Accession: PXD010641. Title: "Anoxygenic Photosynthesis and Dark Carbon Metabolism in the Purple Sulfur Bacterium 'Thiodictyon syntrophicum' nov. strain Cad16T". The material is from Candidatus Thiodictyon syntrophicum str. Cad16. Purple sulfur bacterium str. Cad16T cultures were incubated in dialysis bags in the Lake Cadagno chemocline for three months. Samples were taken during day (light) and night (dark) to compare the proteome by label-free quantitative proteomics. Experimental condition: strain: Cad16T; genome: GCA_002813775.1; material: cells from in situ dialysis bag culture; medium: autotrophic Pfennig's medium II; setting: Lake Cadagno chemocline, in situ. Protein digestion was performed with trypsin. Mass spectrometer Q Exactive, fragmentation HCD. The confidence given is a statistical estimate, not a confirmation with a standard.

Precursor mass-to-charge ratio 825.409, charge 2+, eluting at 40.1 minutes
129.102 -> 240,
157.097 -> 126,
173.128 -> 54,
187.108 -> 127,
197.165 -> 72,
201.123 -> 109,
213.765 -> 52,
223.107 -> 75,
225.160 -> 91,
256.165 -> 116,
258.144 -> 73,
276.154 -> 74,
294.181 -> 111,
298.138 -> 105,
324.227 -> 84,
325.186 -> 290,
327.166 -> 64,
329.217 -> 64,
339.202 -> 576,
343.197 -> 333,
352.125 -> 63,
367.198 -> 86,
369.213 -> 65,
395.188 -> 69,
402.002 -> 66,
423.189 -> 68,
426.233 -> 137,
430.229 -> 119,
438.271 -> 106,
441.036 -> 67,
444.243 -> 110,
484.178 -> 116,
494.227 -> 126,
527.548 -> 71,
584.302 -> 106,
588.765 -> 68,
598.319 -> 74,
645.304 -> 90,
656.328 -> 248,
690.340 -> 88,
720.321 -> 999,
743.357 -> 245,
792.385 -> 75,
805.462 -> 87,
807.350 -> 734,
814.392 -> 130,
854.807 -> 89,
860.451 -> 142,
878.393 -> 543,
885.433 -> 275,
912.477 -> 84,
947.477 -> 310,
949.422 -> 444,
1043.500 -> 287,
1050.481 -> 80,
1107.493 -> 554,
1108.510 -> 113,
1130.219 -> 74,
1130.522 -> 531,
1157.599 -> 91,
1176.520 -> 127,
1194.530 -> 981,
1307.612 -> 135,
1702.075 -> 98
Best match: GVVSLSGTAASPEAM[+15.9949]EK
Confidence: very strong
Modifications: oxidation on M15 | Share of listed intensity explained: 68% | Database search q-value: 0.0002 | Source protein: Potassium binding protein Kbp (THSYN_22290, A0A2K8UCZ6) | Protein's organism: Candidatus Thiodictyon | Stretches of unproven order: G1-V2, P12-E13, E16-K17
Fragment annotation: 129.102 -> a2 | 157.097 -> b2 | 173.128 -> internal SL-CO | 187.108 -> internal VS | 201.123 -> internal SL | 256.165 -> b3 | 258.144 -> y2-H2O | 276.154 -> y2 | 298.138 -> internal PEA | 325.186 -> b4-H2O | 327.166 -> internal AASP | 343.197 -> b4 | 423.189 -> y3 | 430.229 -> y4-CH4SO | 438.271 -> b5-H2O | 494.227 -> y4 | 588.765 -> y12-H2O(2+) | 645.304 -> y13-H2O(2+) | 656.328 -> y6-CH4SO | 720.321 -> y6 | 743.357 -> y7-CH4SO | 807.350 -> y7 | 814.392 -> y8-CH4SO | 878.393 -> y8 | 885.433 -> y9-CH4SO | 912.477 -> b11-H2O | 949.422 -> y9 | 1043.500 -> y11-CH4SO | 1050.481 -> y10 | 1107.493 -> y11 | 1176.520 -> y12-H2O | 1194.530 -> y12 | 1307.612 -> y13